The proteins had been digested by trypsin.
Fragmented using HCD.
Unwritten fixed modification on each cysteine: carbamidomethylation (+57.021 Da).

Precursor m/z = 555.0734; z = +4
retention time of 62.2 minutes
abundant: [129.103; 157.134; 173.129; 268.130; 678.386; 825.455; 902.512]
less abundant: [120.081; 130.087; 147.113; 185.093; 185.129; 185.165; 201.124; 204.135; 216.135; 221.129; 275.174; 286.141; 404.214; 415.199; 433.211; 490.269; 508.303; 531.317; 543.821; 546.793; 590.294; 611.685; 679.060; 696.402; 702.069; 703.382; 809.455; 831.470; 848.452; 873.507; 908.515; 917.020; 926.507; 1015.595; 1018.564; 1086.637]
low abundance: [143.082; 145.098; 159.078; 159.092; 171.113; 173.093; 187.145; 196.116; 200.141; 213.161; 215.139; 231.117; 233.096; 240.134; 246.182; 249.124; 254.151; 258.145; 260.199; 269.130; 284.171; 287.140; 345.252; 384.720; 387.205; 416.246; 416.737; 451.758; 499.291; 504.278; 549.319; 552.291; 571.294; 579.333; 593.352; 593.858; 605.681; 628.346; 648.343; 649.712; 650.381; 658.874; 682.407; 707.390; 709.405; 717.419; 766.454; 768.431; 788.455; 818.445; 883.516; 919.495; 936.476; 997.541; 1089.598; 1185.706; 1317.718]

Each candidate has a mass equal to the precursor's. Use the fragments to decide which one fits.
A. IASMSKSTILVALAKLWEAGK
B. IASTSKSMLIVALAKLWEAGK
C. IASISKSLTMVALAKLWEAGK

C, that is, IASISKSLTMVALAKLWEAGK.

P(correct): 99%
Fragment matches: 678.386 -> y19^3, 157.134 -> a2, 129.103 -> y1-H2O, 173.129 -> internal-SI-CO, 902.512 -> y8, 703.382 -> y6, 185.129 -> b2, 702.069 -> y20^3, 831.470 -> y7, 1086.637 -> y10, 917.020 -> y17^2, 543.821 -> y10^2, 809.455 -> y15^2, 275.174 -> y3, 147.113 -> y1, 216.135 -> internal-SK, 590.294 -> y5, 1015.595 -> y9, 201.124 -> internal-SI, 508.303 -> y9^2, 204.135 -> y2, 433.211 -> internal-SLTM, 611.685 -> y17^3, 873.507 -> y16^2, 404.214 -> y4, 908.515 -> y17-NH3^2, 130.087 -> y1-NH3, 215.139 -> internal-LT, 709.405 -> y13^2, 254.151 -> b3-H2O, 593.858 -> y11^2 iso1, 451.758 -> y8^2, 593.352 -> y11^2, 200.141 -> internal-AK, 171.113 -> internal-VA, 159.092 -> imm W, 187.145 -> internal-LT-CO, 416.246 -> y7^2, 883.516 -> b9-H2O, 258.145 -> y3-NH3, 1185.706 -> y11, 287.140 -> y5-NH3^2, 658.874 -> y12^2, 499.291 -> y9-H2O^2, 231.117 -> internal-MV, 159.078 -> internal-AS, 233.096 -> internal-TM